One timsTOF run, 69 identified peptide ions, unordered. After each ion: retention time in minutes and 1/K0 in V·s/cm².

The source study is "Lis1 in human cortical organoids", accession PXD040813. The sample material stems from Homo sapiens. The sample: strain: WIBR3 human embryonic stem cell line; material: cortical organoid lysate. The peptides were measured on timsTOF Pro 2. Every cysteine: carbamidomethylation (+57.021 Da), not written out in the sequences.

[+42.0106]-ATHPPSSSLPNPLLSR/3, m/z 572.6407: 34.7 min, 1/K0 0.801
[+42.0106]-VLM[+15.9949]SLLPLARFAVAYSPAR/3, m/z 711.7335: 49.9 min, 1/K0 0.886
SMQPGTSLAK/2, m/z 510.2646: 15.3 min, 1/K0 0.820
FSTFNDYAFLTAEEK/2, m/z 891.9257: 64.8 min, 1/K0 1.067
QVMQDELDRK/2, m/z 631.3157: 14.8 min, 1/K0 0.888
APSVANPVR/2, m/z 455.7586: 15.9 min, 1/K0 0.759
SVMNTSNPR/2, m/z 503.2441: 8.3 min, 1/K0 0.810
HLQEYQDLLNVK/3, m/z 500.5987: 46.9 min, 1/K0 0.762
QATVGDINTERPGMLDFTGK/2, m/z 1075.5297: 51.9 min, 1/K0 1.189
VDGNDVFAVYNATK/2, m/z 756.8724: 51.6 min, 1/K0 0.973
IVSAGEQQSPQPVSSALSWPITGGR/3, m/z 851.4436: 64.0 min, 1/K0 0.937
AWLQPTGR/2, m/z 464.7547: 26.3 min, 1/K0 0.780
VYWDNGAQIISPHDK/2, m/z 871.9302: 44.4 min, 1/K0 1.096
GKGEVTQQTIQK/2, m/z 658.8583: 6.6 min, 1/K0 0.901
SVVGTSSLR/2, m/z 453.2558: 16.6 min, 1/K0 0.764
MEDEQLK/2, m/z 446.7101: 9.1 min, 1/K0 0.778
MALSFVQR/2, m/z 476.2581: 41.5 min, 1/K0 0.791
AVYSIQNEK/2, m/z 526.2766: 16.4 min, 1/K0 0.847
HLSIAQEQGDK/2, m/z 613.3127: 9.7 min, 1/K0 0.870
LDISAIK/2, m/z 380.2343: 37.0 min, 1/K0 0.706
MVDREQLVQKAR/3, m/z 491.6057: 14.0 min, 1/K0 0.768
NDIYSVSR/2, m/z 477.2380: 18.6 min, 1/K0 0.783
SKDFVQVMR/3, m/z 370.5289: 23.5 min, 1/K0 0.695
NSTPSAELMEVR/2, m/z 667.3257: 37.4 min, 1/K0 0.919
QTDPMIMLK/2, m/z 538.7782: 44.5 min, 1/K0 0.875
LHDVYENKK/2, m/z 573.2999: 3.7 min, 1/K0 0.845
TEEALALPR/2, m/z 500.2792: 33.8 min, 1/K0 0.835
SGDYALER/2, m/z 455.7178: 13.7 min, 1/K0 0.764
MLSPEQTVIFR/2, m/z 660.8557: 54.0 min, 1/K0 0.927
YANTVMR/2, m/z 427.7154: 10.6 min, 1/K0 0.731
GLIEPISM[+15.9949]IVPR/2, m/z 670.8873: 63.2 min, 1/K0 0.927
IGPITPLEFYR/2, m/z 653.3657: 64.9 min, 1/K0 0.934
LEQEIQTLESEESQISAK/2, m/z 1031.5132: 56.0 min, 1/K0 1.164
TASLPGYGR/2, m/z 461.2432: 20.5 min, 1/K0 0.762
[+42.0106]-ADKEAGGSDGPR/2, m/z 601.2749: 6.9 min, 1/K0 0.856
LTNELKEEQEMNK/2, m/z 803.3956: 18.8 min, 1/K0 1.029
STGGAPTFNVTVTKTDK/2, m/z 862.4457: 30.7 min, 1/K0 1.058
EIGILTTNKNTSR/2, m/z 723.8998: 22.0 min, 1/K0 0.971
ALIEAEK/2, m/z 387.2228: 13.4 min, 1/K0 0.704
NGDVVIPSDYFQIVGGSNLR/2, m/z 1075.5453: 74.9 min, 1/K0 1.173
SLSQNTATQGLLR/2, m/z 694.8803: 35.0 min, 1/K0 0.937
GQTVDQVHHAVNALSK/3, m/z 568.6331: 26.5 min, 1/K0 0.820
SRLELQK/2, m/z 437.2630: 7.5 min, 1/K0 0.765
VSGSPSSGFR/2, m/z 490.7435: 11.6 min, 1/K0 0.766
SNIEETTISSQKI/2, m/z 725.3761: 35.9 min, 1/K0 0.959
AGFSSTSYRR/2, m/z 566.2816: 9.1 min, 1/K0 0.863
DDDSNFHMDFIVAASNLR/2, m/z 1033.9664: 70.8 min, 1/K0 1.135
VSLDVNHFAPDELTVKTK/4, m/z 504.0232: 51.8 min, 1/K0 0.806
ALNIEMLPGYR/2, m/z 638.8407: 58.1 min, 1/K0 0.887
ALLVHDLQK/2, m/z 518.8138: 23.7 min, 1/K0 0.848
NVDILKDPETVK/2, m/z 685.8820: 34.7 min, 1/K0 0.953
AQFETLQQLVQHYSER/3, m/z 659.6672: 63.6 min, 1/K0 0.892
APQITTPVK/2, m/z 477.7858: 22.5 min, 1/K0 0.803
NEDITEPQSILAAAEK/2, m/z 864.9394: 56.7 min, 1/K0 1.030
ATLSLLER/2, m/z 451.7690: 40.0 min, 1/K0 0.778
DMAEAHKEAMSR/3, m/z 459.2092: 7.5 min, 1/K0 0.761
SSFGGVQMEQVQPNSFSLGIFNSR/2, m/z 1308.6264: 77.9 min, 1/K0 1.266
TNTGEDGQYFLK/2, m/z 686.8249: 32.9 min, 1/K0 0.925
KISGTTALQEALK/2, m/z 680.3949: 34.3 min, 1/K0 0.974
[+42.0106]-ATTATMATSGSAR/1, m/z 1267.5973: 25.2 min, 1/K0 1.539
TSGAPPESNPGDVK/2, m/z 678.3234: 12.6 min, 1/K0 0.927
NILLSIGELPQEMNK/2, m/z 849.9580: 71.4 min, 1/K0 1.040
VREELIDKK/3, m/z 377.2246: 7.7 min, 1/K0 0.657
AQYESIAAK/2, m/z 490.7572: 13.6 min, 1/K0 0.805
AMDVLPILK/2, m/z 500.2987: 60.5 min, 1/K0 0.831
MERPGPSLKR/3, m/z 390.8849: 9.2 min, 1/K0 0.673
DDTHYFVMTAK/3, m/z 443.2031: 36.0 min, 1/K0 0.697
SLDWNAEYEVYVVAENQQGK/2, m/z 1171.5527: 68.5 min, 1/K0 1.209
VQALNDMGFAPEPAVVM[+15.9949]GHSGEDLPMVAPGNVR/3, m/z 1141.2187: 68.1 min, 1/K0 1.051